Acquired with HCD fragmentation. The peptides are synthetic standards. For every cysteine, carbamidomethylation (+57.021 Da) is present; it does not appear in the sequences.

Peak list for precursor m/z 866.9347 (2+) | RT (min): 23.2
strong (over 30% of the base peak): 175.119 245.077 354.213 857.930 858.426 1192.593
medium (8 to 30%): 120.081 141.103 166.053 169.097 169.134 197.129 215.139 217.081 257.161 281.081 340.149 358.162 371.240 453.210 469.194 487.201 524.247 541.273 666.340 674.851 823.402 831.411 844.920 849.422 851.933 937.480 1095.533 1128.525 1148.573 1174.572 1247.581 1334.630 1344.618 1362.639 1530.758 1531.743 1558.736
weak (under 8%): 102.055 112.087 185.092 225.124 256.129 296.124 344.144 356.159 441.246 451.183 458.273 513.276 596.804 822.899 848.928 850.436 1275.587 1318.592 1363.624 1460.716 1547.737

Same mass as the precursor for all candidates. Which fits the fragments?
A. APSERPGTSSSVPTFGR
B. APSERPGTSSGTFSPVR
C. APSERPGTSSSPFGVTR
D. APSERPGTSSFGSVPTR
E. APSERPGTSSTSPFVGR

B - APSERPGTSSGTFSPVR. Matches among the b and y ions: 12 for A, 17 for B, 12 for C, 13 for D and 12 for E.

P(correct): 99%
Matched peaks:
1192.593 → y12
858.426 → precursor-NH3++
175.119 → y1
857.930 → precursor-H2O++
354.213 → y3-NH3
541.273 → b5
674.851 → y13++
1530.758 → a16
1334.630 → a14
141.103 → a2
197.129 → int PV
1362.639 → b14
169.134 → int PV-CO
371.240 → y3
1095.533 → y11
169.097 → b2
217.081 → int SE
524.247 → b5-NH3
257.161 → y2-NH3
823.402 → y16-NH3++ M+1
1174.572 → y12-H2O
937.480 → y9
1344.618 → b14-H2O
1128.525 → b12
120.081 → imm F
666.340 → y13-NH3++
1558.736 → b16
831.411 → y16++
513.276 → a5
102.055 → imm E
185.092 → int PS
256.129 → b3
1547.737 → y15-NH3
850.436 → y8
1275.587 → b13
441.246 → y4-NH3
596.804 → y12++
822.899 → y16-NH3++
112.087 → imm R-NH3
1460.716 → y14-NH3
458.273 → y4